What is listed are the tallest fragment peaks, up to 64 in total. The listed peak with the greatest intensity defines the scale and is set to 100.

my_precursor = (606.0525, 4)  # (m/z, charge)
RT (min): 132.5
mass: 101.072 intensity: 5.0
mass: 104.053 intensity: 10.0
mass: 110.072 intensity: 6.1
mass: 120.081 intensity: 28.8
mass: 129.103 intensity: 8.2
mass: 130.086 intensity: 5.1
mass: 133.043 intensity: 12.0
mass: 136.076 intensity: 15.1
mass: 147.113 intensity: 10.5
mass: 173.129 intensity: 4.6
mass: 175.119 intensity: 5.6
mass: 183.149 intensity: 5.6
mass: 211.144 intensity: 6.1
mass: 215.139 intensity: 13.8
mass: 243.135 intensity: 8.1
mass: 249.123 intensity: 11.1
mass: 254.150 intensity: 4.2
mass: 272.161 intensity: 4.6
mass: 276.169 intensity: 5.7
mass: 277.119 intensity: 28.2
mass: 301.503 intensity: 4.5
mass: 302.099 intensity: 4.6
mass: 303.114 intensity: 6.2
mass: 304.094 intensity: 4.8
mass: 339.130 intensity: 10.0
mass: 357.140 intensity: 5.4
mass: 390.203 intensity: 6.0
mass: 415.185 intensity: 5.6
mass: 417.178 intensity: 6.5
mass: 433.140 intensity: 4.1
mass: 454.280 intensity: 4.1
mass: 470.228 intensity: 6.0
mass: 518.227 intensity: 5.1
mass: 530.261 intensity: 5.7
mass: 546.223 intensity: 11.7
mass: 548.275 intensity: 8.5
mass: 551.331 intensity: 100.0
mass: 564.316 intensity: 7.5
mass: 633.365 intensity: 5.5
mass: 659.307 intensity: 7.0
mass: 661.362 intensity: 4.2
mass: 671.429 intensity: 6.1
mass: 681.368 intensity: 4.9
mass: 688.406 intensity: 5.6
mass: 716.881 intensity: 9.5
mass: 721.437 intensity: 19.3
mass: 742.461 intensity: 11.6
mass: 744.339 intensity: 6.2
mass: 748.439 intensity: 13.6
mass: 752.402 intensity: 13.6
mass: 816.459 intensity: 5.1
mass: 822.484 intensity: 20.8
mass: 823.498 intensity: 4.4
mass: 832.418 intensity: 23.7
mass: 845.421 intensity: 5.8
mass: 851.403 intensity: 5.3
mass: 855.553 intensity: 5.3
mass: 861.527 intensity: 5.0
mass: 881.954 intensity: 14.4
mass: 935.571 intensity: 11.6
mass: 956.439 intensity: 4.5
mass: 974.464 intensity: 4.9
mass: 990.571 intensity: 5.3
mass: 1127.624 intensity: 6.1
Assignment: IEGDMIVC(cam)AAYAHELPK(cam)YGVK
Conf.: 70%
Precursor neutral mass: 2420.181 Da
Matched peaks: 147.113 [y1], 748.439 [y6], 861.527 [y7], 990.571 [y8], 1127.624 [y9], 564.316 [y9²⁺], 681.368 [y11²⁺], 716.881 [y12²⁺], 752.402 [y13²⁺], 832.418 [y14²⁺], 881.954 [y15²⁺], 243.135 [b2], 415.185 [b4], 546.223 [b5], 659.307 [b6], 129.103 [y1-H2O], 130.086 [y1-NH3], 215.139 [a2], 272.161 [a3], 518.227 [a5], 302.099 [internal EGD], 303.114 [internal C(cam)AA], 304.094 [internal GDM], 417.178 [internal GDMI], 433.140 [internal EGDM], 104.053 [immonium M], 110.072 [immonium H], 133.043 [immonium C(cam)], 136.076 [immonium Y]

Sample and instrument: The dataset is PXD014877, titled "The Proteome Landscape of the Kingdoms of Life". For digestion, trypsin was used. The instrument was Q Exactive, and the fragmentation method was HCD.